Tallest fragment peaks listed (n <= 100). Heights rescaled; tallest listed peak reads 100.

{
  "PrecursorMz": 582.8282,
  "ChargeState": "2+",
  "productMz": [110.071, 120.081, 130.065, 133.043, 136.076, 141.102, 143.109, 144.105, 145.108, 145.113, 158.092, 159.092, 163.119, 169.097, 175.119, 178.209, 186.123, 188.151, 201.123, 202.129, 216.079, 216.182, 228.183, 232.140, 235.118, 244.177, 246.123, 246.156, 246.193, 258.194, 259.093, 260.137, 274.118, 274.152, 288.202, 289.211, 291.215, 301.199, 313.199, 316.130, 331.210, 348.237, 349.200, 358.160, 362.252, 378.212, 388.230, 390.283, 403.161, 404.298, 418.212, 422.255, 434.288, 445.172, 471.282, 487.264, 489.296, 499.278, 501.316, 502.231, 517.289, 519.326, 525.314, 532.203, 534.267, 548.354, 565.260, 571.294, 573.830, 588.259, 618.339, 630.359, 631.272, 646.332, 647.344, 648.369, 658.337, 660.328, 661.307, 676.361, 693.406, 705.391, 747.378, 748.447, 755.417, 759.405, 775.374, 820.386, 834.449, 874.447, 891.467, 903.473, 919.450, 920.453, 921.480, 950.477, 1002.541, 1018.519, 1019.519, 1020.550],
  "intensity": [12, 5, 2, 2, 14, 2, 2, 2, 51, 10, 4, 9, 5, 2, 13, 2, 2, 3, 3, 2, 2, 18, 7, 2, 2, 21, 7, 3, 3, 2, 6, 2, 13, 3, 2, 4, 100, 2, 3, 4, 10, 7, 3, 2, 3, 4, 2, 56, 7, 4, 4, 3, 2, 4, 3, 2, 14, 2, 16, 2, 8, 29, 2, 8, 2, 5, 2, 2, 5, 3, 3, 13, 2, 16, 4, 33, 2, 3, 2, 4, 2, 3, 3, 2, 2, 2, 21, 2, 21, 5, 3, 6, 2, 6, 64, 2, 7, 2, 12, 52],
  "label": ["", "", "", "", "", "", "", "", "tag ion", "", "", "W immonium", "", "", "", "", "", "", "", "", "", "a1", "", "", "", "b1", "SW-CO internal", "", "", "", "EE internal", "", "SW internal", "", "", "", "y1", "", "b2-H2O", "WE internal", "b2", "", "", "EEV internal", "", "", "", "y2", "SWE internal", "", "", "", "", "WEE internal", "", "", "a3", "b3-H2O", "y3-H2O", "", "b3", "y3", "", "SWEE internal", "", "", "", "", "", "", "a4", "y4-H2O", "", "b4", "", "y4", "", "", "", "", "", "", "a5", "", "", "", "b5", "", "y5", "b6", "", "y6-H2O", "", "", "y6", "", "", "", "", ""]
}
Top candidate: (+144.10)-VSWEEVK(+144.10) [0.99]
PTMs: an iTRAQ 4-plex tag on the N-terminus and an iTRAQ 4-plex tag on K7; Chemical formula: C48[13C]6H85N11[15N]2O15; Precursor mass error: -1.0 ppm; Intensity explained: 65%; Bonds covered: 6 of 6; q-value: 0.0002

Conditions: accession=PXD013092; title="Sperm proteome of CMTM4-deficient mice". Sample: Mus musculus. Sample details: material: sperm; itraq mix: Cmtm4 knockout and wild type. Protease for the digest: trypsin. The data come from Q Exactive.